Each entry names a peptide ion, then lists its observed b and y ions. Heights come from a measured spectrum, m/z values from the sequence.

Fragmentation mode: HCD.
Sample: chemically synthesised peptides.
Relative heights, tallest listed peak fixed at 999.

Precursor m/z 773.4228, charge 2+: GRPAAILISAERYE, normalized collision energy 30
214.130 869 b2
311.124 120 y2
340.216 20 b7 2+
382.220 30 b4
453.257 60 b5
467.225 260 y3
566.341 90 b6
618.365 709 b12 2+
666.862 120 y12 2+
679.425 120 b7
699.896 250 b13 2+
744.912 70 y13 2+
754.337 210 y6
792.509 200 b8
867.421 180 y7
879.541 80 b9
950.578 70 b10
980.505 240 y8
1079.621 200 b11
1093.589 120 y9
1164.626 90 y10
1235.663 40 y11
1332.716 999 y12

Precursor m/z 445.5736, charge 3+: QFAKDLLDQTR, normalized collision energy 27
175.119 40 y1
202.616 10 y3 2+
260.130 30 y4 2+
276.134 10 b2
276.167 100 y2
316.672 30 y5 2+
404.225 340 y3
494.775 60 y8 2+
519.252 999 y4
530.293 120 y9 2+
603.828 60 y10 2+
632.336 240 y5
703.377 20 b6
745.420 40 y6
860.447 70 y7

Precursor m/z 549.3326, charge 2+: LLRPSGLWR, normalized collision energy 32
175.119 539 y1
227.175 150 b2
358.198 60 y6 2+
361.198 30 y2
383.277 340 b3
436.248 100 y7 2+
492.791 60 y8 2+
531.304 40 y4
618.336 30 y5
624.383 60 b6
715.389 999 y6
737.467 390 b7
923.546 230 b8

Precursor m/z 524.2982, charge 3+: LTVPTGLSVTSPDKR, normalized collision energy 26
175.119 10 y1
215.139 110 b2
303.214 80 y2
515.294 20 y4
530.293 30 y10 2+
580.817 50 y11 2+
602.326 20 y5
629.344 999 y12 2+
678.878 280 y13 2+
703.373 50 y6
729.402 80 y14 2+
802.442 20 y7
889.474 40 y8

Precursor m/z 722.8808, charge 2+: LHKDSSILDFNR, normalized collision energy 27
175.119 70 y1
251.150 989 b2
289.162 20 y2
379.245 110 b3
436.230 250 y3
476.248 30 y8 2+
494.272 100 b4
551.257 90 y4
581.304 40 b5
597.809 410 y10 2+
664.341 130 y5
666.339 679 y11 2+
668.336 40 b6
777.425 70 y6
781.420 70 b7
864.457 110 y7
894.504 50 b8
951.489 250 y8
1009.531 80 b9
1066.516 679 y9
1194.611 999 y10

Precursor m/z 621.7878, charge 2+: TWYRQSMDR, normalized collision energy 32
175.119 999 y1
288.134 333 b2
478.224 48 y7 2+
508.218 95 y4
571.264 48 y8 2+
607.299 95 b4
636.277 190 y5
1068.457 523 b8

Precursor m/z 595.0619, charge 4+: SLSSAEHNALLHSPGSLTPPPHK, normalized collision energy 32
147.113 191 y1
201.123 397 b2
284.172 44 y2
288.169 294 y5 2+
338.692 59 y6 2+
381.224 176 y3
478.277 382 y4
515.788 118 y10 2+
559.304 88 y11 2+
575.330 999 y5
627.833 73 y12 2+
630.820 73 b12 2+
674.336 176 b13 2+
676.378 118 y6
726.375 235 y21 3+
751.373 103 b15 2+
794.889 338 b16 2+
851.431 147 b17 2+
901.987 59 y17 2+
1010.490 59 b10
1030.568 264 y10
1123.574 103 b11

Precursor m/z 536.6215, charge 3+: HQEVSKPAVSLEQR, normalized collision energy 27
175.119 37 y1
266.125 296 b2
303.178 240 y2
355.185 37 b6 2+
395.167 92 b3
403.711 92 b7 2+
432.220 111 y3
439.230 185 b8 2+
450.251 999 y8 2+
488.764 259 b9 2+
494.236 259 b4
514.298 55 y9 2+
532.280 55 b10 2+
545.304 130 y4
557.814 55 y10 2+
581.268 259 b5
588.822 37 b11 2+
607.349 92 y11 2+
632.336 647 y5
653.344 111 b12 2+
671.870 407 y12 2+
709.363 351 b6
731.405 370 y6
735.899 370 y13 2+
802.442 185 y7
899.495 444 y8

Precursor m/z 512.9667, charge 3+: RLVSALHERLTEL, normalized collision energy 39
132.102 589 y1
228.650 10 b4 2+
261.145 50 y2
270.192 80 b2
362.192 30 y3
369.261 120 b3
389.240 130 b7 2+
449.243 240 y7 2+
453.761 70 b8 2+
456.293 370 b4
475.276 70 y4
505.785 20 y8 2+
527.330 999 b5
531.812 260 b9 2+
588.354 50 b10 2+
631.377 130 y5
638.878 80 b11 2+
640.414 639 b6
703.399 130 b12 2+
760.420 410 y6
777.473 40 b7
897.479 320 y7
906.516 40 b8
1010.563 30 y8
1168.632 10 y10

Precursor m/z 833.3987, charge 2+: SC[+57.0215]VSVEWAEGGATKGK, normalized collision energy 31
147.113 30 y1
204.134 250 y2
248.070 989 b2
332.229 100 y3
347.138 380 b3
433.277 130 y4
434.170 240 b4
533.239 40 b5
561.336 50 y6
616.817 90 y12 2+
618.357 390 y7
660.333 200 y13 2+
662.281 180 b6
709.867 250 y14 2+
747.400 290 y8
789.883 50 y15 2+
818.437 659 y9
848.361 40 b7
919.398 30 b8
1004.516 929 y10
1133.559 999 y11
1232.627 300 y12
1319.659 719 y13
1418.727 180 y14

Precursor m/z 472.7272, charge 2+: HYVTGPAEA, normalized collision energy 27
219.098 80 y2
301.130 90 b2
328.164 320 b6 2+
387.187 30 y4
400.198 90 b3
428.203 40 b8 2+
501.246 50 b4
558.267 999 b5
655.320 20 b6
726.357 859 b7
855.400 120 b8

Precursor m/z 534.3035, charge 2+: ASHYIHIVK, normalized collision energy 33
147.113 909 y1
159.076 70 b2
246.181 679 y2
296.135 509 b3
355.174 689 b6 2+
359.265 190 y3
411.716 400 b7 2+
455.269 899 y7 2+
459.199 300 b4
461.251 150 b8 2+
496.324 270 y4
498.785 320 y8 2+
572.283 340 b5
609.408 270 y5
709.342 999 b6
772.472 739 y6
822.426 350 b7
909.531 110 y7
921.494 170 b8

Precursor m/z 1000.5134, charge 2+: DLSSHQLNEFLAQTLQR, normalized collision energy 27
175.119 375 y1
303.178 125 y2
416.262 250 y3
517.309 250 y4
540.241 500 b5
645.368 500 y5
668.300 874 b6
716.405 624 y6
781.384 624 b7
799.426 749 y13 2+
829.489 250 y7
842.942 375 y14 2+
886.458 500 y15 2+
895.427 250 b8
943.000 500 y16 2+
976.557 500 y8
1024.469 375 b9
1105.600 375 y9
1171.538 250 b10
1219.643 749 y10
1284.622 250 b11
1332.727 999 y11
1355.659 125 b12
1460.786 624 y12